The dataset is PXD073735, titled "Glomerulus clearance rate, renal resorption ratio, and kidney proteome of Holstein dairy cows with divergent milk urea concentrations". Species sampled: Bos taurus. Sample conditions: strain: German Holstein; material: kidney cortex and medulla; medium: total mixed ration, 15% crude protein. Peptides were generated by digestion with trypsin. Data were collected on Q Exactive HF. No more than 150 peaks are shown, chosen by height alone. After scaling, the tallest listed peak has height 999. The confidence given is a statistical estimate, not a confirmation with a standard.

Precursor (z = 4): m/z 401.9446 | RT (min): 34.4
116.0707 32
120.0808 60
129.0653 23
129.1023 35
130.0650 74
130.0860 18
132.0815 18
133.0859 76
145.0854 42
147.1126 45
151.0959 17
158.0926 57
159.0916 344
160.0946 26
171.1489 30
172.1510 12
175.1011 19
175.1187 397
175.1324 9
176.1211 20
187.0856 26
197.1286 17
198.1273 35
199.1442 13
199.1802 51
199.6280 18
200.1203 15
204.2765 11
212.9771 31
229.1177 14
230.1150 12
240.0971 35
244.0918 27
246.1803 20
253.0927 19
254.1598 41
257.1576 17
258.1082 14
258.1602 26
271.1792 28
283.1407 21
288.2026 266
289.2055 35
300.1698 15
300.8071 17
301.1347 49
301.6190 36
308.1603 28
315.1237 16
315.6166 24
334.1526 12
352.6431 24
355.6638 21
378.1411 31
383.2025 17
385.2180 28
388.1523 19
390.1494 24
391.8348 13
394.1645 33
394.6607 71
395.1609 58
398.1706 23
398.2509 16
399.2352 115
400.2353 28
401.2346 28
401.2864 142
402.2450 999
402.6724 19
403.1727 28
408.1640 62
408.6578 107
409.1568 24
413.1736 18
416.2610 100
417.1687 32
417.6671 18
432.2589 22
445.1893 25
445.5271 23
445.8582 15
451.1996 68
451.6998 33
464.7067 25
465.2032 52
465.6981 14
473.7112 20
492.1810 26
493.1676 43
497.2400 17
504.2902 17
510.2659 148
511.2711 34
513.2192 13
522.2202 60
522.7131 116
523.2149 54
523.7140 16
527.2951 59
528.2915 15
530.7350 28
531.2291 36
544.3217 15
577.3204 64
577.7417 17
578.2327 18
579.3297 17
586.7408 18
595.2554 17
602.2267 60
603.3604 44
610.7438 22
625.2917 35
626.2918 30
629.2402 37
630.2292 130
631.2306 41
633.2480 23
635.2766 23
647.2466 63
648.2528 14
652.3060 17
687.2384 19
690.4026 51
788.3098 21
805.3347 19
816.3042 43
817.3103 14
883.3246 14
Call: QEHDHWLDQQLR [0.99]
Modified residues: none; Calculated mass: 1603.7492 Da; Intensity explained: 45%; Cleavages seen: 8 of 11; Source protein: Serine/threonine-protein phosphatase CPPED1 (CPPED1, Q58DC0); Protein positions: 179-190; Organism: Bos taurus
Peak assignments: 158.0926 y1-NH3; 159.0916 imm. W; 160.0946 imm. W isotope; 175.1187 y1; 176.1211 y1 isotope; 200.1203 y3-NH3++; 229.1177 int LD; 230.1150 a2; 240.0971 b2-H2O; 244.0918 int DQ; 253.0927 int HD; 258.1082 b2; 271.1792 y2-NH3; 288.2026 y2; 289.2055 y2 isotope; 300.1698 int WL; 315.1237 b5-H2O++; 315.6166 b5-NH3++; 378.1411 b3-NH3; 390.1494 int HDH; 398.2509 y3-H2O; 399.2352 y3-NH3; 400.2353 y3-NH3 isotope; 408.1640 b6-H2O++; 408.6578 b6-NH3++; 409.1568 b6-NH3++ isotope; 416.2610 y3; 417.1687 b6++; 417.6671 b6++ isotope; 464.7067 b7-H2O++; 465.2032 b7-NH3++; 473.7112 b7++; 492.1810 b4-H2O; 493.1676 b4-NH3; 522.2202 b8-H2O++; 522.7131 b8-NH3++; 523.2149 b8-NH3++ isotope; 523.7140 b8-NH3++ 2nd isotope; 527.2951 y4-NH3; 531.2291 b8++; 544.3217 y4; 586.7408 b9-NH3++; 595.2554 b9++; 629.2402 b5-H2O; 630.2292 b5-NH3; 631.2306 b5-NH3 isotope; 647.2466 b5; 648.2528 b5 isotope; 816.3042 b6-NH3; 817.3103 b6-NH3 isotope
Probably co-isolated: RPENEFWVK, 3+, precursor 402.21. Ions: 147.1126 y1; 246.1803 y2; 254.1598 b2; 383.2025 b3; 432.2589 y3; 579.3297 y4; 626.2918 b5